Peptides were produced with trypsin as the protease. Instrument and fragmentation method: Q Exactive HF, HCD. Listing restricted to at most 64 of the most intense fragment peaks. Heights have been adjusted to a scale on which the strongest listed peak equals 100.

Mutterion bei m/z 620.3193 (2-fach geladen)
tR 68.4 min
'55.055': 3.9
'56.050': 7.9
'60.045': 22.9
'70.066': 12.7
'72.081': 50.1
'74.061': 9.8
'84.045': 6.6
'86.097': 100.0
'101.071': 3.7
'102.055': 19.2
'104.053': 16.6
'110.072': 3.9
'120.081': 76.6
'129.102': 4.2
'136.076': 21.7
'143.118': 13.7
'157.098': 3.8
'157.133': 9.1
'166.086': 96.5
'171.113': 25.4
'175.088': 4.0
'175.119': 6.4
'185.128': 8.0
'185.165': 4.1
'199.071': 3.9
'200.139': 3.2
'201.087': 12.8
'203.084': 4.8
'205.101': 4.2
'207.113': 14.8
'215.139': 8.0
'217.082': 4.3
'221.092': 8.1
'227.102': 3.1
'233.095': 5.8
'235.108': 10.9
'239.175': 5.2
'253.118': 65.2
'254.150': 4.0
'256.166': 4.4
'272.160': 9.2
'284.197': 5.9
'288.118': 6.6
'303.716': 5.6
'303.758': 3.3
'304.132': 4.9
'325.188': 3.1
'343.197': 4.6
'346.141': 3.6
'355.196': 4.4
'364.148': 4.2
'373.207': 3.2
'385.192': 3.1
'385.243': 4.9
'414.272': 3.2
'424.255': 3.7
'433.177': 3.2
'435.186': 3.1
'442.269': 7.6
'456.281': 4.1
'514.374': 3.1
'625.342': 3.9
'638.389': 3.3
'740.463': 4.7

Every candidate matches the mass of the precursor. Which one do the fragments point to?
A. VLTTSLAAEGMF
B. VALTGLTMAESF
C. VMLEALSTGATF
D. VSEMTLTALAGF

Answer: B

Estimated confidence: almost certain, 99%
Fragment matches: 60.045 [S immonium] | 72.081 [V immonium] | 74.061 [T immonium] | 84.045 [E-H2O immonium] | 86.097 [L/I immonium] | 102.055 [E immonium] | 104.053 [M immonium] | 120.081 [F immonium] | 143.118 [a2] | 157.133 [internal-AL-CO] | 166.086 [y1] | 171.113 [b2] | 175.088 [internal-MA-CO] | 185.128 [internal-AL] | 199.071 [internal-ES-H2O] | 201.087 [internal-AE] | 203.084 [internal-MA] | 205.101 [internal-TM-CO] | 215.139 [internal-LT] | 217.082 [internal-ES] | 233.095 [internal-TM] | 235.108 [y2-H2O] | 253.118 [y2] | 254.150 [internal-LTG-H2O] | 272.160 [internal-LTG] | 284.197 [b3] | 288.118 [internal-AES] | 304.132 [internal-TMA] | 343.197 [internal-ALTG] | 364.148 [y3-H2O] | 373.207 [internal-TGLT] | 385.243 [b4] | 414.272 [a5] | 424.255 [b5-H2O] | 433.177 [internal-TMAE] | 435.186 [y4-H2O] | 442.269 [b5] | 638.389 [b7-H2O]